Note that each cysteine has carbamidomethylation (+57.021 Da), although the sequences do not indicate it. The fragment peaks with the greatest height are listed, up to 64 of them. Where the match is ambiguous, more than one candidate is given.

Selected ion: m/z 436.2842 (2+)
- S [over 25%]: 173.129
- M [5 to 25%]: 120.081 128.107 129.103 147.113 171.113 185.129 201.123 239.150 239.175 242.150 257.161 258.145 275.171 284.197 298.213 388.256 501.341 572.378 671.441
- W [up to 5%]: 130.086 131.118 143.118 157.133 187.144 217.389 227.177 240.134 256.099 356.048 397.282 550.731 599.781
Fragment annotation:
y1-H2O+ 129.10
y1-NH3+ 130.09
internal VA-CO 143.12
y1+ 147.11
internal AL-CO 157.13
internal VA 171.11
a2+ 173.13
internal AL 185.13
b2+ 201.12
internal LL 227.18
internal LQ 242.15
y2-H2O+ 257.16
y2-NH3+ 258.15
y2+ 275.17
internal IVA 284.20
internal ALL 298.21
y3+ 388.26
internal IVAL 397.28
y4+ 501.34
y5+ 572.38
y6+ 671.44
Putative IDs:
1) SIVALLQK, confident
Elemental formula: C40H74N10O11; Calculated mass: 870.5539 Da; Matched intensity: 84%; Bonds covered: 6 of 7; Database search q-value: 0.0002; Source protein: 8-oxo-dGTP diphosphatase (mutT, B4F0Z7); Taxon: Proteus mirabilis

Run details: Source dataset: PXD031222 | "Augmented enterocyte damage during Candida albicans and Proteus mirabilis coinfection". Species in the dataset: Candida albicans and Proteus mirabilis HI4320. Conditions of this sample: strain: HI4320; medium: KBM cell culture medium; treatment: none (unconditioned medium); time: 5 h. Enzyme: trypsin. Spectra were acquired on Q Exactive HF.